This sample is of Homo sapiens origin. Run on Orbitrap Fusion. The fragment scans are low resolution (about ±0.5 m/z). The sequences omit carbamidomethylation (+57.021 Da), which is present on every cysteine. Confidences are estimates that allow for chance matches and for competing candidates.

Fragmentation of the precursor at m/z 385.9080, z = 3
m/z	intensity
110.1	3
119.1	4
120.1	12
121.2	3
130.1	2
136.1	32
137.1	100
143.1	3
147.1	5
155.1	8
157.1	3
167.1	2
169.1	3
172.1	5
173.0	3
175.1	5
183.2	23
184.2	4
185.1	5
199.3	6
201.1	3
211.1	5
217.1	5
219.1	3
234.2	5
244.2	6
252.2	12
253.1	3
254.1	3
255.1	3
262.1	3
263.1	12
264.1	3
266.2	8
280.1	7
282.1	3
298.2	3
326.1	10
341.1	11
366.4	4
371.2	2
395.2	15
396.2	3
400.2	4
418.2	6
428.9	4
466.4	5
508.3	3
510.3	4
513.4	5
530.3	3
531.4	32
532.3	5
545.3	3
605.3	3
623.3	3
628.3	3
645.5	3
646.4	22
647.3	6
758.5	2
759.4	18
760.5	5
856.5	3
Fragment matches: 155.1: y1 +K(+8), 252.2: y2 +P, 418.2: y3 +R(+10), 531.4: y4 +L, 266.2: y4^2, 646.4: y5 +D, 759.4: y6 +L, 856.5: y7 +P, 428.9: y7^2, 510.3: b4, 137.1: y1-18, 234.2: y2-18, 400.2: y3-18, 282.1: b2-18, 136.1: Y immonium, 532.3: y4+i, 647.3: y5+i, 760.5: y6+i
Sequence: YK(+8)PLDLR(+10)PK(+8)
Certainty: secure
PTMs: a heavy SILAC label on K2, a heavy SILAC label on R7 and a heavy SILAC label on K9 | Chemical formula: C35[13C]18H88N6[15N]8O13 | Mass error: -0.0 ppm | Share of listed intensity explained: 55% | From protein: Large ribosomal subunit protein uL29 (RPL35, P42766) | Species: Homo sapiens | Observed mass: 1154.702 Da